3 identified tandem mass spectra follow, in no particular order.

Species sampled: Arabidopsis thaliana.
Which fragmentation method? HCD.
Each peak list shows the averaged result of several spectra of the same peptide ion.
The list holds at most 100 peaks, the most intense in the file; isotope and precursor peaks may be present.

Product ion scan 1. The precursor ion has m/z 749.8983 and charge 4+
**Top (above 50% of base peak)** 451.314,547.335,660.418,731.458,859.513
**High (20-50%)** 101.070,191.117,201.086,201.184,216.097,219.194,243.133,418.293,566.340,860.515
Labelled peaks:
451.314: y_1 +K(+304.21)
566.340: y_2 +D
418.293: b_1 +(+304.21)-L
547.335: b_2 +E
660.418: b_3 +L
731.458: b_4 +A
859.513: b_5 +Q
201.086: AE internal
216.097: SQ internal
243.133: EL internal
101.070: Imm-Q
860.515: b_5 isotope
Matches:
1) (+304.21)-LELAQFAELEAFSQFSSDLDK(+304.21) (prob. 90%)
Cleavages seen: 7 of 20

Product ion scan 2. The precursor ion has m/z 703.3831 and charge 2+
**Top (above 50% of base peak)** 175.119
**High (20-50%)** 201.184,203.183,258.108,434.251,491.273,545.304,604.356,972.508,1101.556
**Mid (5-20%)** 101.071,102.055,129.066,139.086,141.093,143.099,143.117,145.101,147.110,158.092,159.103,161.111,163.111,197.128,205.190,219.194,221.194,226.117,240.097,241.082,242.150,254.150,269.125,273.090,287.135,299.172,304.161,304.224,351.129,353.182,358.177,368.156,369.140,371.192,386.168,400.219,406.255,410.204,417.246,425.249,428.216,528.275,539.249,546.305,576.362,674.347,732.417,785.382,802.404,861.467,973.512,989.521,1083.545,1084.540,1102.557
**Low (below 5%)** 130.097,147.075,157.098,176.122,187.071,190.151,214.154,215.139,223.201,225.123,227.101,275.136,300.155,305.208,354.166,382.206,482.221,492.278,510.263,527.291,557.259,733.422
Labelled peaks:
175.119: y_1 +R
304.161: y_2 +E
417.246: y_3 +L
545.304: y_4 +Q
674.347: y_5 +E
802.404: y_6 +Q
972.508: y_8 +GI
434.251: b_1 +(+304.21)-E
491.273: b_2 +G
604.356: b_3 +I
732.417: b_4 +Q
861.467: b_5 +E
989.521: b_6 +Q
158.092: y_1-17
287.135: y_2-17
400.219: y_3-17
527.291: y_4-18
528.275: y_4-17
785.382: y_6-17
406.255: a_1
576.362: a_3
214.154: IQ-28 internal
240.097: QE-18 internal
242.150: IQ internal
258.108: QE internal
299.172: GIQ internal
353.182: IQE-18 internal
368.156: QEQ-18 internal
371.192: IQE internal
386.168: QEQ internal
428.216: GIQE internal
101.071: Imm-Q
102.055: Imm-E
305.208: cleaved tag
176.122: y_1 isotope
492.278: b_2 isotope
546.305: y_4 isotope
733.422: b_4 isotope
973.512: y_8 isotope
Matches:
1) (+304.21)-EGIQEQLER (prob. 99%)
Cleavages seen: 8 of 8

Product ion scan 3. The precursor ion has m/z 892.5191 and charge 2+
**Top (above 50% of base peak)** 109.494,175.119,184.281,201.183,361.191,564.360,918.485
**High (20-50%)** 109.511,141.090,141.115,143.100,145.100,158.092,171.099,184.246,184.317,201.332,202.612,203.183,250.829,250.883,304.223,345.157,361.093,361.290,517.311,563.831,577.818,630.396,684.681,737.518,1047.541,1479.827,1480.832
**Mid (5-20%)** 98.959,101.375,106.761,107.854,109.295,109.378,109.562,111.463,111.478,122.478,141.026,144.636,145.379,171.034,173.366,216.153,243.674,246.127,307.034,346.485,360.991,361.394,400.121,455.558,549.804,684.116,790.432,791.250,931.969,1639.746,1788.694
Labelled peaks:
175.119: y_1 +R
517.311: y_5
630.396: y_6 +L
790.432: y_7 +C(+57.02)
918.485: y_8 +Q
1047.541: y_9 +E
737.518: b_1 +(+304.21)-K(+304.21)
158.092: y_1-17
Matches:
1) (+304.21)-K(+304.21)EQC(+57.02)LALGTR (prob. 90%)
Cleavages seen: 6 of 9